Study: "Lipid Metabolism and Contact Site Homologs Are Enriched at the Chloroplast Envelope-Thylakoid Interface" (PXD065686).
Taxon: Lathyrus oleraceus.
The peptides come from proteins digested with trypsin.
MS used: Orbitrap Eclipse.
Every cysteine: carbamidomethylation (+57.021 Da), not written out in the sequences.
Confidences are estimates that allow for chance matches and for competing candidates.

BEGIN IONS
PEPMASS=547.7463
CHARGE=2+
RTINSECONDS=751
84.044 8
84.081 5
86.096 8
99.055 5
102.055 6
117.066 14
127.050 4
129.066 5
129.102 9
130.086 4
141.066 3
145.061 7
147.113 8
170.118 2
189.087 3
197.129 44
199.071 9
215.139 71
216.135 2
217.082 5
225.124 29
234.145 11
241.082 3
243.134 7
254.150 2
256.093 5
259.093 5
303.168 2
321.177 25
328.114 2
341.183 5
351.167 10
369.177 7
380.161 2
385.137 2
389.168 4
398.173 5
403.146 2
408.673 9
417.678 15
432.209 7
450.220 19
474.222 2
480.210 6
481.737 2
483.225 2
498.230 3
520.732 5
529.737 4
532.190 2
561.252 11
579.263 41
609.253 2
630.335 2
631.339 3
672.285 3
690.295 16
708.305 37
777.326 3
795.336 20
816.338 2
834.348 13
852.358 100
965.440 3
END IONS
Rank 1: ELGSEEESSK
How sure: 0.99
Lower-ranked matches: nothing close
Modified residues: none
Formula: C43H71N11O22
Monoisotopic mass: 1093.4775 Da
Error: +0.5 ppm
Share of listed intensity explained: 81%
Backbone bonds with an ion: 9 of 9
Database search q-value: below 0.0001
Protein match: Acetyl-coenzyme A carboxylase carboxyl transferase subunit beta, chloroplastic (accD, P18823)
Protein's organism: Pisum sativum
Neutral mass: 1093.478 Da
Order taken from the database: none
Assigned peaks: Imm-E-H2O 84.044, Imm-K-NH3 84.081, Imm-L/I 86.096, a(1) 102.055, GS-CO internal 117.066, GS-H2O internal 127.050, y(1)-H2O 129.102, y(1)-NH3 130.086, GS internal 145.061, y(1) 147.113, SE-CO internal 189.087, SE-H2O internal 199.071, a(2) 215.139, y(2)-H2O 216.135, SE internal 217.082, b(2)-H2O 225.124, y(2) 234.145, EE-H2O internal 241.082, b(2) 243.134, EE internal 259.093, y(3)-H2O 303.168, y(3) 321.177, b(4)-H2O 369.177, y(7)-H2O++ 389.168, y(7)++ 398.173, GSEE internal 403.146, y(8)-H2O++ 417.678, y(4)-H2O 432.209, y(4) 450.220, y(9)-H2O++ 474.222, y(9)++ 483.225, y(5)-H2O 561.252, y(5) 579.263, y(6)-H2O 690.295, y(6) 708.305, y(7)-H2O 777.326, y(7) 795.336, y(8)-H2O 834.348, y(8) 852.358, y(9) 965.440